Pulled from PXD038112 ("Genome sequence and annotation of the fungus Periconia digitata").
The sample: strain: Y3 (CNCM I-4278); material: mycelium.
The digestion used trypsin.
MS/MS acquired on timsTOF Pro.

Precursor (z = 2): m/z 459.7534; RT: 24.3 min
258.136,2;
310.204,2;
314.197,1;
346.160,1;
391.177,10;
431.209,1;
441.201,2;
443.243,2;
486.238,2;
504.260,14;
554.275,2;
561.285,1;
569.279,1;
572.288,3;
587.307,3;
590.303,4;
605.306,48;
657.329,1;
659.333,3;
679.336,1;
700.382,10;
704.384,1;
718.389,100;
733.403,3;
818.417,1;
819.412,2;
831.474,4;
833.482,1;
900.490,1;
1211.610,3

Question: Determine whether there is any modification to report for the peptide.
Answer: No.

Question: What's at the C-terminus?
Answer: Lysine, written K.

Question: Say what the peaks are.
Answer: [(718.39, "y6"), (605.31, "y5"), (504.26, "y4"), (700.38, "y6-H2O"), (391.18, "y3"), (831.47, "y7"), (443.24, "int LTLD")]

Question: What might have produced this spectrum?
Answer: SLLTLDEK [0.99]

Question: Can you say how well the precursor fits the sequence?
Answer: Compared with the calculated m/z (459.7608), the error amounts to -16.0 ppm.

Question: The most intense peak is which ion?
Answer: m/z 718.389 = y6; the last 6 residues (LTLDEK), charge 1+.

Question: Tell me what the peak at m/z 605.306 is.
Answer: m/z 605.306 is labelled y5, which refers to the last 5 residues (TLDEK), charge 1+.